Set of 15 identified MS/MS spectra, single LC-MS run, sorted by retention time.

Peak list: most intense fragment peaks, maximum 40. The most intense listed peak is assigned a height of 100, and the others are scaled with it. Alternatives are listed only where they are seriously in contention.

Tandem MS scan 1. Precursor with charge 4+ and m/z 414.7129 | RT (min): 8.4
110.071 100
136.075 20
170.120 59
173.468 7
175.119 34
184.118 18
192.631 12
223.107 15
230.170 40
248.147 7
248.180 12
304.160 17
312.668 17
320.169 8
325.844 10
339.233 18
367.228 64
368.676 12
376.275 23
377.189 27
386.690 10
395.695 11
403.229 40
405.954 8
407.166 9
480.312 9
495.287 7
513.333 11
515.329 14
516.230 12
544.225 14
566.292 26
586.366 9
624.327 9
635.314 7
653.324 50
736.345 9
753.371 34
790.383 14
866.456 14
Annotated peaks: imm H = 110.071 | imm Y = 136.075 | y1+ = 175.119 | b1++ = 184.118 | cleaved tag = 230.170 | b2++ = 248.147 | y2+ = 304.160 | b3++ = 312.668 | a1+ = 339.233 | b1+ = 367.228 | b4-NH3++ = 368.676 | b4++ = 377.189 | y6-H2O++ = 386.690 | y6++ = 395.695 | y3+ = 403.229 | b2+ = 495.287 | y4+ = 566.292 | b3+ = 624.327 | y5-H2O+ = 635.314 | y5+ = 653.324 | b4-NH3+ = 736.345 | b4+ = 753.371 | y6+ = 790.383 | b5+ = 866.456
Candidate peptides:
1. (+229.16)-HQEEIHSYVER (prob. 99%)
Modifications: a TMT 6/10/11-plex tag on the N-terminus | Mass error: -2.5 ppm | Precursor neutral mass: 1654.822 Da | Residues the ladder does not order: none

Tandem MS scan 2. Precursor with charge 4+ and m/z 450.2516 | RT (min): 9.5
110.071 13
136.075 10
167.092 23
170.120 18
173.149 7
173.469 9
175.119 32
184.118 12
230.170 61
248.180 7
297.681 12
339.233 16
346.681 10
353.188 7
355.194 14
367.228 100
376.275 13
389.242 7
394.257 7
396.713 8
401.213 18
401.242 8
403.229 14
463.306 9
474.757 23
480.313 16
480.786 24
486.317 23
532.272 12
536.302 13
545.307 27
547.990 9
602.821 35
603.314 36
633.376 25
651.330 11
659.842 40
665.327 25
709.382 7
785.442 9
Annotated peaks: imm H = 110.071 | y1+ = 175.119 | b1++ = 184.118 | cleaved tag = 230.170 | b3++ = 297.681 | a1+ = 339.233 | b4-NH3++ = 346.681 | b4++ = 355.194 | b1+ = 367.228 | y3+ = 403.229 | b2+ = 480.313 | y6++ = 480.786 | y4+ = 532.272 | y7-H2O++ = 536.302 | y7++ = 545.307 | y8++ = 602.821 | y5+ = 603.314 | y9-NH3++ = 651.330 | y9++ = 659.842 | b4+ = 709.382
Candidate peptides:
1. (+229.16)-HINDEK(+229.16)AEVER (prob. 99%)
Modifications: a TMT 6/10/11-plex tag on the N-terminus and a TMT 6/10/11-plex tag on K6 | Mass error: -0.8 ppm | Precursor neutral mass: 1796.977 Da | Residues the ladder does not order: V9-E10

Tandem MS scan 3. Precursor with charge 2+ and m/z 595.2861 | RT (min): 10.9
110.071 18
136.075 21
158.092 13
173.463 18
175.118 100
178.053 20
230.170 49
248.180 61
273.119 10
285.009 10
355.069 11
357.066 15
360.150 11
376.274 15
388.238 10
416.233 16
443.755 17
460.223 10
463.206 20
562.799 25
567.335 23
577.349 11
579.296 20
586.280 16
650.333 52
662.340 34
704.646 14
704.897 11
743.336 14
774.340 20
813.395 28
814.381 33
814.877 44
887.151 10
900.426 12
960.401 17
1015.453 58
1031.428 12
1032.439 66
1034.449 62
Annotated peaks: imm Y = 136.075 | y1-NH3+ = 158.092 | y1+ = 175.118 | cleaved tag = 230.170 | y2-NH3+ = 273.119 | y3-NH3+ = 360.150 | a2+ = 388.238 | b2+ = 416.233 | b3+ = 579.296 | parent-H2O++ = 586.280 | b4+ = 650.333 | y6+ = 774.340 | b5+ = 813.395 | b6+ = 900.426 | b7+ = 1015.453
Candidate peptides:
1. (+229.16)-GEYAYSDR (prob. 99%)
Modifications: a TMT 6/10/11-plex tag on the N-terminus | Mass error: -3.2 ppm | Precursor neutral mass: 1188.558 Da | Residues the ladder does not order: G1-E2

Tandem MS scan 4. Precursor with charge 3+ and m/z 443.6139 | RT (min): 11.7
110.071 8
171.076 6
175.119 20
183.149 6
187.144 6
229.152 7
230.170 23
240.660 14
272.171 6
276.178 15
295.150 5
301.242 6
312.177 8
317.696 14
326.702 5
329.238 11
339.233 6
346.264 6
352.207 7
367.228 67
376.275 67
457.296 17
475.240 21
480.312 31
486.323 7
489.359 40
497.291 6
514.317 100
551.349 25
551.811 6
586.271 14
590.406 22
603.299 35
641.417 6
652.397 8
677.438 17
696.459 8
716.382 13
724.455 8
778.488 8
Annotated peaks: imm H = 110.071 | cleaved tag = 230.170 | b2++ = 240.660 | b3++ = 276.178 | b4-H2O++ = 317.696 | b4++ = 326.702 | a1+ = 339.233 | b1+ = 367.228 | y1+ = 376.275 | b2+ = 480.312 | y2+ = 489.359 | b3+ = 551.349 | y3+ = 590.406 | b4+ = 652.397 | y4+ = 677.438 | y5+ = 778.488
Candidate peptides:
1. (+229.16)-HLATSTIK(+229.16) (prob. 99%)
Modifications: a TMT 6/10/11-plex tag on the N-terminus and a TMT 6/10/11-plex tag on K8 | Mass error: -2.3 ppm | Precursor neutral mass: 1327.820 Da | Residues the ladder does not order: none
Another precursor seems to contribute: (+229.16)-VQGPIQYHR [z=3] - y1+ = 175.119 | y2+ = 312.177 | b2+ = 457.296 | y3+ = 475.240 | b3+ = 514.317 | y4+ = 603.299 | y5+ = 716.382 | b5+ = 724.455

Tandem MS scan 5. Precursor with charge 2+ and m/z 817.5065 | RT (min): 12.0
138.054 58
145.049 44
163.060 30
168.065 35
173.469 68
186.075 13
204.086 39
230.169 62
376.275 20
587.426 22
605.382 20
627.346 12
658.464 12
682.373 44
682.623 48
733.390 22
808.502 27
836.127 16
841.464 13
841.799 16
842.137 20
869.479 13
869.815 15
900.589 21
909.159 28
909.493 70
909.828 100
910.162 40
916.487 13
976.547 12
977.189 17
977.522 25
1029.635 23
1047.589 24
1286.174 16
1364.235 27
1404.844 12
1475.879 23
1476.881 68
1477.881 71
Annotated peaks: cleaved tag = 230.169 | y1+ = 376.275 | b1+ = 587.426 | y4+ = 605.382 | b2+ = 658.464 | parent-H2O++ = 808.502 | b4+ = 900.589 | y7+ = 976.547 | b5+ = 1029.635 | y8+ = 1047.589
Candidate peptides:
1. (+229.16)-K(+229.16)ALEEGTAK(+229.16) (prob. 90%)
Modifications: a TMT 6/10/11-plex tag on the N-terminus, a TMT 6/10/11-plex tag on K1 and a TMT 6/10/11-plex tag on K9 | Mass error: -2.1 ppm | Precursor neutral mass: 1632.998 Da | Residues the ladder does not order: L3-E4, G6-A8

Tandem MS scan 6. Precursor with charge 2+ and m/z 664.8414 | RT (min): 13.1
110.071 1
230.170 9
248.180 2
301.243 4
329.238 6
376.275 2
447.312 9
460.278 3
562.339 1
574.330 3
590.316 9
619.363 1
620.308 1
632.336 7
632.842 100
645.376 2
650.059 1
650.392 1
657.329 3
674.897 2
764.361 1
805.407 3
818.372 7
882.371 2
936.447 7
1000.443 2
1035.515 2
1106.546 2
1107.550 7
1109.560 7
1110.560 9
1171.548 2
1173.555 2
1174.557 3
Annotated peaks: cleaved tag = 230.170 | a1+ = 301.243 | b1+ = 329.238 | y1+ = 376.275 | y2+ = 447.312 | b2+ = 460.278 | y3+ = 562.339 | b3+ = 620.308 | parent-CH4SO++ = 632.842 | y4-CH4SO+ = 645.376 | y5-CH4SO+ = 805.407 | b5-CH4SO+ = 818.372 | b5+ = 882.371 | y6-CH4SO+ = 936.447 | y6+ = 1000.443
Candidate peptides:
1. (+229.16)-VMC(+57.02)M(+15.99)DAK(+229.16) (prob. 90%)
Modifications: a TMT 6/10/11-plex tag on the N-terminus, carbamidomethylation on C3, oxidation on M4 and a TMT 6/10/11-plex tag on K7 | Mass error: -1.6 ppm | Precursor neutral mass: 1327.668 Da | Residues the ladder does not order: none

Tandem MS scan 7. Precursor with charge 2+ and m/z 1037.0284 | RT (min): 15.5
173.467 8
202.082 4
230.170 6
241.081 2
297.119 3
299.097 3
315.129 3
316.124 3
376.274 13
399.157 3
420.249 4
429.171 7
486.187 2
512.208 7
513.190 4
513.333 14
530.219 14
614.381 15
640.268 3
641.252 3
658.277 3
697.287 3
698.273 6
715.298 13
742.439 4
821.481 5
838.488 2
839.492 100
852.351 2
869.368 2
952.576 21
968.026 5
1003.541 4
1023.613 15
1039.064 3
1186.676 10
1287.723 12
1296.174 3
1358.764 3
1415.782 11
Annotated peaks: internal SN = 202.082 | cleaved tag = 230.170 | b3-H2O+ = 297.119 | b3+ = 315.129 | internal SNN = 316.124 | y1+ = 376.274 | b4+ = 429.171 | b5-H2O+ = 512.208 | b5-NH3+ = 513.190 | y2+ = 513.333 | b5+ = 530.219 | y3+ = 614.381 | b6-H2O+ = 640.268 | b6-NH3+ = 641.252 | b6+ = 658.277 | b7-H2O+ = 697.287 | b7-NH3+ = 698.273 | b7+ = 715.298 | y4+ = 742.439 | y5-H2O+ = 821.481 | y5+ = 839.492 | b9-H2O+ = 869.368 | y6+ = 952.576 | y7+ = 1023.613 | y8+ = 1186.676 | y9+ = 1287.723 | y10+ = 1358.764 | y11+ = 1415.782
Candidate peptides:
1. (+42.01)-ASNNTQGATYALPQTHK(+229.16) (prob. 99%)
Modifications: acetylation on the N-terminus and a TMT 6/10/11-plex tag on K17 | Mass error: -3.2 ppm | Precursor neutral mass: 2072.042 Da | Residues the ladder does not order: A1-N3

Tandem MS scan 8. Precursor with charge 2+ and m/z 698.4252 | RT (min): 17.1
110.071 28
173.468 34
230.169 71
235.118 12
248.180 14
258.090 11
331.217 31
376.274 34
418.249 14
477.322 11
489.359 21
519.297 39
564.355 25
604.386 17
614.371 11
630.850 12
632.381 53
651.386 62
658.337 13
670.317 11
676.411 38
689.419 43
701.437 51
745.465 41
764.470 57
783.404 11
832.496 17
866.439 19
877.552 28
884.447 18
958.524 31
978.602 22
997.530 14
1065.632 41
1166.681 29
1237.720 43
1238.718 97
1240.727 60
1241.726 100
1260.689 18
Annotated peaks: cleaved tag = 230.169 | b1+ = 331.217 | y1+ = 376.274 | b2+ = 418.249 | y2+ = 477.322 | b3+ = 519.297 | y3+ = 564.355 | b4-H2O+ = 614.371 | b4+ = 632.381 | y4+ = 651.386 | parent-H2O++ = 689.419 | b5+ = 745.465 | y5+ = 764.470 | b6+ = 832.496 | y6+ = 877.552 | y7+ = 978.602 | y8+ = 1065.632
Candidate peptides:
1. (+229.16)-TSTILSSTK(+229.16) (prob. 99%)
Modifications: a TMT 6/10/11-plex tag on the N-terminus and a TMT 6/10/11-plex tag on K9 | Mass error: -2.0 ppm | Precursor neutral mass: 1394.836 Da | Residues the ladder does not order: none
Another precursor seems to contribute: (+229.16)-HGDMITIHPC(+57.02)PDIK(+229.16) [z=3] - y2+ = 489.359 | y3+ = 604.386 | b4+ = 670.317 | y4+ = 701.437 | b5+ = 783.404 | b6+ = 884.447 | y6+ = 958.524 | b7+ = 997.530

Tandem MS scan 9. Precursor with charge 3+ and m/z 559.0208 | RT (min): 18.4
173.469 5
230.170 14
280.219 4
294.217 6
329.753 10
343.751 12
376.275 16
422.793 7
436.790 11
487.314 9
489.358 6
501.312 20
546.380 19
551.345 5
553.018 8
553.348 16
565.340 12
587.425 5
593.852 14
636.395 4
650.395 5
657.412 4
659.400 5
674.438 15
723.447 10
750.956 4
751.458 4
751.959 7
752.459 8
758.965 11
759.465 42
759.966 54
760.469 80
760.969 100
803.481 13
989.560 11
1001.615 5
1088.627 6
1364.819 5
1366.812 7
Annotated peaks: cleaved tag = 230.170 | b1++ = 294.217 | b2++ = 343.751 | y1+ = 376.275 | b3++ = 436.790 | y2+ = 489.358 | b4++ = 501.312 | y3+ = 546.380 | parent-H2O+++ = 553.018 | parent-NH3+++ = 553.348 | b5++ = 565.340 | b1+ = 587.425 | b6++ = 593.852 | b7++ = 650.395 | y4-NH3+ = 657.412 | y4+ = 674.438 | y5+ = 803.481 | y6+ = 989.560 | b4+ = 1001.615 | y7+ = 1088.627
Candidate peptides:
1. (+229.16)-K(+229.16)VWEQGIK(+229.16) (prob. 99%)
Modifications: a TMT 6/10/11-plex tag on the N-terminus, a TMT 6/10/11-plex tag on K1 and a TMT 6/10/11-plex tag on K8 | Mass error: -1.9 ppm | Precursor neutral mass: 1674.041 Da | Residues the ladder does not order: none

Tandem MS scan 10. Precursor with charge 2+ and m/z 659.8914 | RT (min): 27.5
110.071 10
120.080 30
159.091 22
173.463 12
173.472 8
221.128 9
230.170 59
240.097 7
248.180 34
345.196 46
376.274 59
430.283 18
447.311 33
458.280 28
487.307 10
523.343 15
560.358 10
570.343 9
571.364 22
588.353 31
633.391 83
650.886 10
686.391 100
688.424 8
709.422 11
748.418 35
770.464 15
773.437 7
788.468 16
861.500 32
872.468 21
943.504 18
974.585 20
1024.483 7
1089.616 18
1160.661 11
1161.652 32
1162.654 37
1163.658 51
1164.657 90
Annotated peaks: imm W = 159.091 | cleaved tag = 230.170 | b1+ = 345.196 | y1+ = 376.274 | a2+ = 430.283 | y2+ = 447.311 | b2+ = 458.280 | b3+ = 571.364 | y3+ = 633.391 | parent-H2O++ = 650.886 | b4+ = 686.391 | y4+ = 748.418 | y5+ = 861.500 | b5+ = 872.468 | b6+ = 943.504 | y6+ = 974.585
Candidate peptides:
1. (+229.16)-DIIDWAK(+229.16) (prob. 99%)
Modifications: a TMT 6/10/11-plex tag on the N-terminus and a TMT 6/10/11-plex tag on K7 | Mass error: -1.2 ppm | Precursor neutral mass: 1317.768 Da | Residues the ladder does not order: none

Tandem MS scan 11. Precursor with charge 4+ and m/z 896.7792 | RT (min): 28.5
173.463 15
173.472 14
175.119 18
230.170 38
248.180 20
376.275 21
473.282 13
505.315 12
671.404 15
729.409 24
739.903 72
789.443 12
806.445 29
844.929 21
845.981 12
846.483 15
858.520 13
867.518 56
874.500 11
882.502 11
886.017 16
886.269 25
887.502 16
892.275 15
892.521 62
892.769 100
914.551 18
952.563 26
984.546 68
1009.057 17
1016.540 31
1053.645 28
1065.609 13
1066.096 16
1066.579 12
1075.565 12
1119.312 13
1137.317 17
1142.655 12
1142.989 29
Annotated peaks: y1+ = 175.119 | cleaved tag = 230.170 | y4+ = 473.282 | y10++ = 671.404 | b4+ = 729.409 | b8++ = 739.903 | b9++ = 789.443 | b10++ = 845.981 | b10++ M+1 = 846.483 | b16+++ = 867.518 | y8+ = 887.502 | parent-H2O++++ = 892.275 | parent-NH3++++ = 892.521 | parent-NH3++++ M+1 = 892.769 | y21+++ = 952.563 | y9+ = 984.546 | b13++ = 1009.057 | y17++ = 1053.645 | b14++ = 1065.609 | b24+++ = 1137.317
Candidate peptides:
1. (+229.16)-VREDYK(+229.16)NDVLTPQLIK(+229.16)PAITEALNR (prob. 90%)
Modifications: a TMT 6/10/11-plex tag on the N-terminus, a TMT 6/10/11-plex tag on K6 and a TMT 6/10/11-plex tag on K16 | Mass error: +4.8 ppm | Precursor neutral mass: 3583.088 Da | Residues the ladder does not order: V1-D4, Y5-D8, T11-Q13, A18-E21, A22-N24

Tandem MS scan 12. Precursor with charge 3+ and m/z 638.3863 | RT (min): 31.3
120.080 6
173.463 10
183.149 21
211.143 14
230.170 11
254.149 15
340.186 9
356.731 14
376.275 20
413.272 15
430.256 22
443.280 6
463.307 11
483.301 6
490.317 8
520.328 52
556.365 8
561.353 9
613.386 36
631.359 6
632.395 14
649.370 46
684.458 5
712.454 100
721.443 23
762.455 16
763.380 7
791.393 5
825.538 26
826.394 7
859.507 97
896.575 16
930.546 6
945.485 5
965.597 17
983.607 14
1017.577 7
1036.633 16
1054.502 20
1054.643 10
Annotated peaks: internal PL-CO = 183.149 | internal PL = 211.143 | cleaved tag = 230.170 | internal PLE = 340.186 | y1+ = 376.275 | y6++ = 430.256 | b2+ = 443.280 | y2+ = 463.307 | y3+ = 520.328 | b3+ = 556.365 | b4+ = 613.386 | y4-H2O+ = 631.359 | y4+ = 649.370 | a5+ = 684.458 | b5+ = 712.454 | y5+ = 762.455 | b6+ = 825.538 | y6+ = 859.507 | b7+ = 896.575 | y7+ = 930.546 | b8-H2O+ = 965.597 | b8+ = 983.607 | y8+ = 1017.577 | b9-H2O+ = 1036.633 | b9+ = 1054.643
Candidate peptides:
1. (+229.16)-NVLGVLASAPLEGSK(+229.16) (prob. 99%)
Modifications: a TMT 6/10/11-plex tag on the N-terminus and a TMT 6/10/11-plex tag on K15 | Mass error: -1.5 ppm | Precursor neutral mass: 1912.137 Da | Residues the ladder does not order: N1-V2

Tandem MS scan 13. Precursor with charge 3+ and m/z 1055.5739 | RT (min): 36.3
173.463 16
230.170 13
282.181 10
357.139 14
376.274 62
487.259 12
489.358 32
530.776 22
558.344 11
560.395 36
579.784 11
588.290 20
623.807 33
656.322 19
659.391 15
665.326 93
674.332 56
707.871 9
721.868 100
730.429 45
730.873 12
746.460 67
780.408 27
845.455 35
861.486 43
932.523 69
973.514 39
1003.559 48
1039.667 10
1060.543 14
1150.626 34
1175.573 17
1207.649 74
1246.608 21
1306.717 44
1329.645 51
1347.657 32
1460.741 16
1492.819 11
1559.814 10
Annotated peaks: cleaved tag = 230.170 | y1+ = 376.274 | y2+ = 489.358 | b4+ = 558.344 | y3+ = 560.395 | b5+ = 659.391 | b6+ = 730.429 | y5+ = 746.460 | b7+ = 845.455 | y6+ = 861.486 | y7+ = 932.523 | b8+ = 973.514 | y8+ = 1003.559 | b9+ = 1060.543 | y9+ = 1150.626 | b10+ = 1175.573 | y10+ = 1207.649 | b11+ = 1246.608 | y11+ = 1306.717 | b12-H2O+ = 1329.645 | b12+ = 1347.657 | b13+ = 1460.741 | y13+ = 1492.819 | b14+ = 1559.814
Candidate peptides:
1. (+229.16)-IGGTTADQSDATIVLSVVGFAADGEALK(+229.16) (prob. 99%)
Modifications: a TMT 6/10/11-plex tag on the N-terminus and a TMT 6/10/11-plex tag on K28 | Mass error: -0.6 ppm | Precursor neutral mass: 3163.700 Da | Residues the ladder does not order: I1-T4, S16-V17, G24-E25

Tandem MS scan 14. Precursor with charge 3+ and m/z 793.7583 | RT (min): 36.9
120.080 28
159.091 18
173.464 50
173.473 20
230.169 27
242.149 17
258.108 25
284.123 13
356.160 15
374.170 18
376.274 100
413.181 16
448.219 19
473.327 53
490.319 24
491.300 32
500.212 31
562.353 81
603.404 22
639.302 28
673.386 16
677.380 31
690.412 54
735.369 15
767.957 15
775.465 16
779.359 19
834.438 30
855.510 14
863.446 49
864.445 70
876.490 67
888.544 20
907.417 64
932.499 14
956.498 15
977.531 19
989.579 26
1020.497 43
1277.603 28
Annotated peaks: imm W = 159.091 | cleaved tag = 230.169 | internal QI = 242.149 | internal EQ = 258.108 | y1+ = 376.274 | y2+ = 562.353 | y3-NH3+ = 673.386 | y3+ = 690.412 | b4+ = 779.359 | y4+ = 876.490 | b5+ = 907.417 | b6-CH4SO+ = 956.498 | y5+ = 989.579 | b6+ = 1020.497 | b8+ = 1277.603
Candidate peptides:
1. (+229.16)-M(+15.99)SWEQIQEIIWQWK(+229.16) (prob. 99%)
Modifications: a TMT 6/10/11-plex tag on the N-terminus, oxidation on M1 and a TMT 6/10/11-plex tag on K14 | Mass error: +1.3 ppm | Precursor neutral mass: 2378.253 Da | Residues the ladder does not order: M1-E4, Q7-E8

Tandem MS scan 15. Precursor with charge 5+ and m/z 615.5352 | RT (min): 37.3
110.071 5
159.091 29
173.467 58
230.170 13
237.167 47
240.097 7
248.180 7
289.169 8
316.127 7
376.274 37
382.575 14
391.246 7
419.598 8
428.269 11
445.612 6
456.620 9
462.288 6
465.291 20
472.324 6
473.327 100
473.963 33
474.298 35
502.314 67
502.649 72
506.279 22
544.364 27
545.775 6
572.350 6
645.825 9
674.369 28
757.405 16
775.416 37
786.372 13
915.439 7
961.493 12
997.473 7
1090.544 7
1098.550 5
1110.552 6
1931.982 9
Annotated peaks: imm H = 110.071 | imm W = 159.091 | cleaved tag = 230.170 | y2++ = 237.167 | internal WE = 316.127 | y1+ = 376.274 | y2+ = 473.327 | b2+ = 506.279 | y3+ = 544.364 | b4+ = 674.369 | b5-H2O+ = 757.405 | b5+ = 775.416 | b6+ = 961.493 | b7+ = 1090.544
Candidate peptides:
1. (+229.16)-FEPATWEQALTEIAHAYQTLAPK(+229.16) (prob. 90%)
Modifications: a TMT 6/10/11-plex tag on the N-terminus and a TMT 6/10/11-plex tag on K23 | Mass error: +2.3 ppm | Precursor neutral mass: 3072.640 Da | Residues the ladder does not order: F1-E2, P3-A4, Q8-L20

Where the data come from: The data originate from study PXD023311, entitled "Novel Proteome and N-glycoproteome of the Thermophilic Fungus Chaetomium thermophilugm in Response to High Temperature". The sample originates from Thermochaetoides thermophila. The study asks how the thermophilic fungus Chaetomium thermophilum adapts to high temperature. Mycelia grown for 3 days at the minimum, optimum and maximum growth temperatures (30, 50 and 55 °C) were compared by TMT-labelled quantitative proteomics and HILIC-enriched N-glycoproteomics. Sample conditions: strain: CGMCC 3.17990; material: mycelium; medium: CCM medium; time: 3 days growth; temperature: 30, 50 and 55 °C mixed in one TMT set; fraction: 2. Protease for the digest: trypsin. Acquisition: HCD on Q Exactive Plus.